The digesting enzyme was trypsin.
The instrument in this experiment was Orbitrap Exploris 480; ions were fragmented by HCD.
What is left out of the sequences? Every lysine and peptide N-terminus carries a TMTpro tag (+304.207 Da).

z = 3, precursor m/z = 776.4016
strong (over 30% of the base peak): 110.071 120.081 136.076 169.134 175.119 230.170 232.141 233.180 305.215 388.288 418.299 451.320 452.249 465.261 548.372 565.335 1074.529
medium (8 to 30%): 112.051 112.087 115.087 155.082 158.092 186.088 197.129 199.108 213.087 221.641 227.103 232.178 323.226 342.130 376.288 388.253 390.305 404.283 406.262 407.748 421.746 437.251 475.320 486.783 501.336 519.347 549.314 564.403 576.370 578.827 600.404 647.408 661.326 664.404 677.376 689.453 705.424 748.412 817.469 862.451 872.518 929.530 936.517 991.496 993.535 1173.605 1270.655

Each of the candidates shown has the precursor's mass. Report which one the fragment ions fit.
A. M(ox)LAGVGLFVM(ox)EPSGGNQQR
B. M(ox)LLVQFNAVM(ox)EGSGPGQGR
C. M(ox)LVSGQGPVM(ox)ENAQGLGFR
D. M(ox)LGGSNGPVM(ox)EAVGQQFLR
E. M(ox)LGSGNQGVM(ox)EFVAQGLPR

Answer: C
b and y ion matches: 3 for A, 4 for B, 11 for C, 4 for D and 4 for E.

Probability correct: 0.99
Fragment annotation: 112.087 R-NH3 immonium, 120.081 F immonium, 158.092 y1-NH3, 175.119 y1, 305.215 tag ion, 452.249 b1, 501.336 b2-CH4SO, 549.314 y5, 565.335 b2, 600.404 b3-CH4SO, 664.404 b3, 677.376 y6, 748.412 y7, 862.451 y8, 872.518 b6-CH4SO, 936.517 b6, 991.496 y9, 993.535 b7, 1074.529 y10-CH4SO, 1173.605 y11-CH4SO, 1270.655 y12-CH4SO